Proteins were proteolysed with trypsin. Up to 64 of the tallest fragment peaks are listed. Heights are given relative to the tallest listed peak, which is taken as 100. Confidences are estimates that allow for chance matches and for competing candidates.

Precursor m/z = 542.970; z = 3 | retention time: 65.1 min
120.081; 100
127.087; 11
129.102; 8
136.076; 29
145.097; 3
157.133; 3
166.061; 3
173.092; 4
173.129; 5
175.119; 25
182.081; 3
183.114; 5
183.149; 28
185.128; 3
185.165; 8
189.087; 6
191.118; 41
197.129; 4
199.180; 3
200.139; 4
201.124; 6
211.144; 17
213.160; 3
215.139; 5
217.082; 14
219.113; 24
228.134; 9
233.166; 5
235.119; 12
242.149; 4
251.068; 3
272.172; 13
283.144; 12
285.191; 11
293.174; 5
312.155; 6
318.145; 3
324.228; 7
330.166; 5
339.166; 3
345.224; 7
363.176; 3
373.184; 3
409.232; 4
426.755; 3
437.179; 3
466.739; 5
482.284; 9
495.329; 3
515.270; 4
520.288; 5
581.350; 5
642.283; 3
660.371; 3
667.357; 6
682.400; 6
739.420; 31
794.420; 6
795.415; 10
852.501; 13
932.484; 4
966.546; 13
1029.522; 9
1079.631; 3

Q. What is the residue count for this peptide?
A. It contains 15 residues.

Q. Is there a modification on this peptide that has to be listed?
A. None.

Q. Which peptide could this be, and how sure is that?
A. AFLSELNLGTVHAVR, 99%

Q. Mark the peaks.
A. 120.081 F immonium | 173.129 int LS-CO | 175.119 y_1 | 183.114 int LS-H2O | 189.087 int SE-CO | 191.118 a_2 | 200.139 int LN-CO | 201.124 int LS | 217.082 int SE | 219.113 b_2 | 228.134 int LN | 312.155 int LSE-H2O | 330.166 int LSE | 345.224 y_3 | 426.755 y_8²⁺ | 482.284 y_4 | 581.350 y_5 | 682.400 y_6 | 739.420 y_7 | 852.501 y_8 | 966.546 y_9 | 1029.522 b_10-NH3 | 1079.631 y_10

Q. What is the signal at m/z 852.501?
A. The ion at m/z 852.501 is y_8, corresponding to the last 8 residues (LGTVHAVR), charge 1+.

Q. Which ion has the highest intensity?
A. m/z 120.081 is labelled F immonium, which refers to the immonium ion of phenylalanine.

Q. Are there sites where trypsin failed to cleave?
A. None were missed.